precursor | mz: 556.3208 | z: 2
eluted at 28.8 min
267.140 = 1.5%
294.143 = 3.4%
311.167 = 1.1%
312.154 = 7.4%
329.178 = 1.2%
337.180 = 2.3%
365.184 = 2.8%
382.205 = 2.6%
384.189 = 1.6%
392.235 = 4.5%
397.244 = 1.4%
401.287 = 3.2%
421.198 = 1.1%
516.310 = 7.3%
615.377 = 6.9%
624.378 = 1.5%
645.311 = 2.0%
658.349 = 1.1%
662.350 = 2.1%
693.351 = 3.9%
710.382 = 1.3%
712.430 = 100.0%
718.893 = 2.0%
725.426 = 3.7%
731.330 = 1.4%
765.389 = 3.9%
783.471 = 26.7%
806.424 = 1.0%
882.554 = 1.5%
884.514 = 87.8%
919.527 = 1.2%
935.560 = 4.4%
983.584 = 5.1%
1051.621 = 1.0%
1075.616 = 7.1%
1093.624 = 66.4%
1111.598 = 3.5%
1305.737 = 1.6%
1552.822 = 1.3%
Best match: QVTAPVDILR
P(correct): 0.99
PTMs: none
Chemical formula: C49H86N14O15
Theoretical neutral mass: 1110.6397 Da
Error: -11.4 ppm
Matched intensity: 68%
Bonds covered: 7 of 9
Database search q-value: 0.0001
Observed mass: 1110.627 Da
Peak annotations:
b3-H2O+: 311.167
b3-NH3+: 312.154
b3+: 329.178
b4-H2O+: 382.205
y7++: 392.235
y3+: 401.287
y4+: 516.310
y5+: 615.377
b7-H2O+: 693.351
y6+: 712.430
y7+: 783.471
b8-H2O+: 806.424
y8+: 884.514
b9-H2O+: 919.527
y9+: 983.584

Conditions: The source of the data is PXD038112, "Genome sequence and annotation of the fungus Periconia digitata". The sample is from Periconia digitata. Sample conditions: strain: Y3 (CNCM I-4278); material: mycelium. The protease here was trypsin. The measurements were made on timsTOF Pro.